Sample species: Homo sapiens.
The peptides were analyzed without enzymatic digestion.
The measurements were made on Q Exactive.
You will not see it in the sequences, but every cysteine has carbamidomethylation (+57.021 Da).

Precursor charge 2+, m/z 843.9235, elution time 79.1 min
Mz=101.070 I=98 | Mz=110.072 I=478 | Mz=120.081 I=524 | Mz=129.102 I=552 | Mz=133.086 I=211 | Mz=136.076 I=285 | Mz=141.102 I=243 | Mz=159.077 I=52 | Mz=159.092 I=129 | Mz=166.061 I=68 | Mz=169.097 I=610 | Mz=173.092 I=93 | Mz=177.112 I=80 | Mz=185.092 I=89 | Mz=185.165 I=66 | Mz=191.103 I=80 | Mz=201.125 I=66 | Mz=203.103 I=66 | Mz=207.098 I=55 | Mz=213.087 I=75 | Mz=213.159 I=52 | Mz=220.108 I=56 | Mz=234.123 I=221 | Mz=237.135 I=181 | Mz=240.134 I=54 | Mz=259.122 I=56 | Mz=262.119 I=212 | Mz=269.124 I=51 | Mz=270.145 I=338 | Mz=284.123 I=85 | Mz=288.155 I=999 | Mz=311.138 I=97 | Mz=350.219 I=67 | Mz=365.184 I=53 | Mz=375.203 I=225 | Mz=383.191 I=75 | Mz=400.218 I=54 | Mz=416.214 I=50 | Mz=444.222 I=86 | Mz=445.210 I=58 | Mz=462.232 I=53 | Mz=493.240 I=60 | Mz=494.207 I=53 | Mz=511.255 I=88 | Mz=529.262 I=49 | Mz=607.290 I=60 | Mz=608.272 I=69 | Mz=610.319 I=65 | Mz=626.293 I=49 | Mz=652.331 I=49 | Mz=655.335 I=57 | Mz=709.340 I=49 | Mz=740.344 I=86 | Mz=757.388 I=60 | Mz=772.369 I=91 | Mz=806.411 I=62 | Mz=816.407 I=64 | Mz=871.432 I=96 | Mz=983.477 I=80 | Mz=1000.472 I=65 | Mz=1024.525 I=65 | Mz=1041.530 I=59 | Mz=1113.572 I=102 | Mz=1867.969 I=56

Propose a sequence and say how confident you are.
NFLSYFVELGTQPAT, 99%

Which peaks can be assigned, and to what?
101.070  Imm-Q
120.081  Imm-F
136.076  Imm-Y
141.102  internal PA-CO
159.077  internal GT
169.097  internal PA
173.092  y2-H2O
191.103  y2
201.125  internal LS
234.123  a2
262.119  b2
270.145  y3-H2O
288.155  y3
311.138  internal YF
375.203  b3
400.218  internal LGTQ
416.214  y4
444.222  b4-H2O
445.210  b4-NH3
462.232  b4
511.255  internal FLSY
607.290  b5-H2O
608.272  b5-NH3
772.369  b6
816.407  y8
871.432  b7
1000.472  b8
1113.572  b9